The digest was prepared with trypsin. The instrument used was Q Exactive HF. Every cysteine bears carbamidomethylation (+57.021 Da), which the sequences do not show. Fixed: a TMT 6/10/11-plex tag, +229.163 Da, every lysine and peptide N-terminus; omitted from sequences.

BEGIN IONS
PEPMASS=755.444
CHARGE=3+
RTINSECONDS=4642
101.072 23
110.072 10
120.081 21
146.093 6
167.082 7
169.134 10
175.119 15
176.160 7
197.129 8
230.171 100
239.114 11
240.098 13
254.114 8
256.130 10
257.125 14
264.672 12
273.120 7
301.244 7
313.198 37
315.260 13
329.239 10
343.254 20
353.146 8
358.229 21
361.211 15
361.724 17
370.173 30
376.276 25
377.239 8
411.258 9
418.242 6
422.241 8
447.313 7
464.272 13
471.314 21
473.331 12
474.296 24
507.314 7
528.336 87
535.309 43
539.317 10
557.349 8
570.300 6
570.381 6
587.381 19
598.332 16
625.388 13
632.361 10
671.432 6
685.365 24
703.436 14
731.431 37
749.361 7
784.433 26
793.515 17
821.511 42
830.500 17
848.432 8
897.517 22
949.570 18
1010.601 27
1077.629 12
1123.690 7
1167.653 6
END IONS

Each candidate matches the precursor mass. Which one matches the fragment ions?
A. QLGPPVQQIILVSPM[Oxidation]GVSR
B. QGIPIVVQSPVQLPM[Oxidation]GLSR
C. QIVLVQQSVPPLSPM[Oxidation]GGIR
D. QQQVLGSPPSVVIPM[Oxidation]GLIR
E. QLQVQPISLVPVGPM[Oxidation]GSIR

A

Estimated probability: 99%
Peak identities: 101.072 (Q immonium); 175.119 (y1); 230.171 (intact tag); 358.229 (b1); 418.242 (y4); 422.241 (internal-PPVQ); 471.314 (b2); 528.336 (b3); 598.332 (y6-CH4SO); 625.388 (b4); 685.365 (y7-CH4SO); 749.361 (y7); 784.433 (y8-CH4SO); 793.515 (a6); 821.511 (b6); 848.432 (y8); 897.517 (y9-CH4SO); 949.570 (b7); 1010.601 (y10-CH4SO); 1077.629 (b8); 1123.690 (y11-CH4SO)